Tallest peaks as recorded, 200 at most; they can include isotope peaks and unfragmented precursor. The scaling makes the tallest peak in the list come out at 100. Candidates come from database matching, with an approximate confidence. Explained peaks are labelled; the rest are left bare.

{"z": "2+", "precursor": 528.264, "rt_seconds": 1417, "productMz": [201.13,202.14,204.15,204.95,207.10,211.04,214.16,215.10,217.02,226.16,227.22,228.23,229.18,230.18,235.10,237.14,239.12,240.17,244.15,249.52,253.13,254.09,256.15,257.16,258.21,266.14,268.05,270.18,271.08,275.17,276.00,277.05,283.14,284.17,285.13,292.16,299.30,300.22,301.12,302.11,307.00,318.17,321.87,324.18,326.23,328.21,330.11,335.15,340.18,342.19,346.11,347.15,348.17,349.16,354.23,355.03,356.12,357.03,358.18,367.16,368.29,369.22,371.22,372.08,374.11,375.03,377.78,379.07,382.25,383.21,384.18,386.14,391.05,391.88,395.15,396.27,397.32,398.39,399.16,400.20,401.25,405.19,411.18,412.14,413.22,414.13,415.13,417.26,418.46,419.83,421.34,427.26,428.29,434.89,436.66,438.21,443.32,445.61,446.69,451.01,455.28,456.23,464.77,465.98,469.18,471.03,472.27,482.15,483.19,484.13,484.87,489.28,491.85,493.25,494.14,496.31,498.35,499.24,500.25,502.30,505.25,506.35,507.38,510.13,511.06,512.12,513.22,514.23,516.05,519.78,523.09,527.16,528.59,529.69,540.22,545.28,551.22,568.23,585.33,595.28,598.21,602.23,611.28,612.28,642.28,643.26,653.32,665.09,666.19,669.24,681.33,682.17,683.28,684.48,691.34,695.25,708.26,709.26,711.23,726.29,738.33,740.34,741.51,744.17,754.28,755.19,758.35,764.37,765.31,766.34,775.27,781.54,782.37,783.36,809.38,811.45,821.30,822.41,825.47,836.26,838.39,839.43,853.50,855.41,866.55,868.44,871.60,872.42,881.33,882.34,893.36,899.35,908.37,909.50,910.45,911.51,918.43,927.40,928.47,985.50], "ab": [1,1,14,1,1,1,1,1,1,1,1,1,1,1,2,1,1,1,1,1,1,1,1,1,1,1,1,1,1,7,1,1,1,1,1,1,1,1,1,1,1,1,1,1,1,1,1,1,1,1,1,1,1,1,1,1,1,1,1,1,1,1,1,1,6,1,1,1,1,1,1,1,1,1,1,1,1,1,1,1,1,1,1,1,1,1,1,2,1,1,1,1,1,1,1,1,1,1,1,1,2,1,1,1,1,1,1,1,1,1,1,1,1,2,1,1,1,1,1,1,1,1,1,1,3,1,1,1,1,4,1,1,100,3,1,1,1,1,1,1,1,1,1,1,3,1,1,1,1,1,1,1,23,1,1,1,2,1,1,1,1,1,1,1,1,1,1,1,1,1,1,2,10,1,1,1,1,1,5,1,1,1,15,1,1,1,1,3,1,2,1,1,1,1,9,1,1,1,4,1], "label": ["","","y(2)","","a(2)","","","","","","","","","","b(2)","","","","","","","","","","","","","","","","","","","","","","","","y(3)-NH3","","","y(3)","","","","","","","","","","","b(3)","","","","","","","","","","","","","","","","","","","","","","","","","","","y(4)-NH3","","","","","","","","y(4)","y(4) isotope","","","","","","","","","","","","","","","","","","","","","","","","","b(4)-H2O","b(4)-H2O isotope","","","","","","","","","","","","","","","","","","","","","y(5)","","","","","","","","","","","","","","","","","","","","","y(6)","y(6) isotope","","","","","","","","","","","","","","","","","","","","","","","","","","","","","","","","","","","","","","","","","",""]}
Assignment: M(ox)SLYQVNGK
Est. probability: 99%
Mods: oxidation on M1 | Formula: C45H74N12O15S | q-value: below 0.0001 | Protein: Uncharacterized N-acetyltransferase YlbP (ylbP, O34468) | Residues the ladder does not order: M1-S2, G8-K9

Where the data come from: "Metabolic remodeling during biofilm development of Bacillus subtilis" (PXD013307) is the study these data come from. The sample was sourced from Bacillus subtilis subsp. subtilis NCIB 3610 = ATCC 6051 = DSM 10. Recorded for this sample: strain: NCIB 3610; material: pellicle biofilm cells; time: 28 h. Enzymatic digestion was performed using trypsin. The data were collected using HCD fragmentation. Expect fragment mass errors of up to 0.5 m/z.